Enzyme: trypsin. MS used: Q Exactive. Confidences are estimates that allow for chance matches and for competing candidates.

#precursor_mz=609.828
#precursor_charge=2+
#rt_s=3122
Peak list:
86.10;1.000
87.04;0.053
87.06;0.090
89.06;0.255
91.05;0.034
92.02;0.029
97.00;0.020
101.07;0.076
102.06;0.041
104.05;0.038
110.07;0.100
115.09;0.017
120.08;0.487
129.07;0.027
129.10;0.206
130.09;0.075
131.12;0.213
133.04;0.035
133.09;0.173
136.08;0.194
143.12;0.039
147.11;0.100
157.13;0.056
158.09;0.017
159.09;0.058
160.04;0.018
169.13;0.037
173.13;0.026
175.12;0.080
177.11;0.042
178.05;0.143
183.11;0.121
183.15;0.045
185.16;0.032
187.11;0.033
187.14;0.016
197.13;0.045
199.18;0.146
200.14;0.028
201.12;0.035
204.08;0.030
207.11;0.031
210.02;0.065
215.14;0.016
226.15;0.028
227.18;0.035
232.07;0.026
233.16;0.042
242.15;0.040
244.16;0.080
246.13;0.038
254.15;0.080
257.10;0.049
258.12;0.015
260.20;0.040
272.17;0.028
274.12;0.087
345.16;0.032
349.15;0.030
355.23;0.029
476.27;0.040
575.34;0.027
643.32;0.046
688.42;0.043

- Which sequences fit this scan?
  1. LC[+57.0215]AWLVSELK - high, 90%

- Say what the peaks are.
  147.11 y1, 260.20 y2, 476.27 y4, 575.34 y5, 688.42 y6, 274.12 b2, 345.16 b3, 129.10 y1-H2O, 130.09 y1-NH3, 246.13 a2, 86.10 Imm-L/I, 102.06 Imm-E, 133.04 Imm-C(cam), 159.09 Imm-W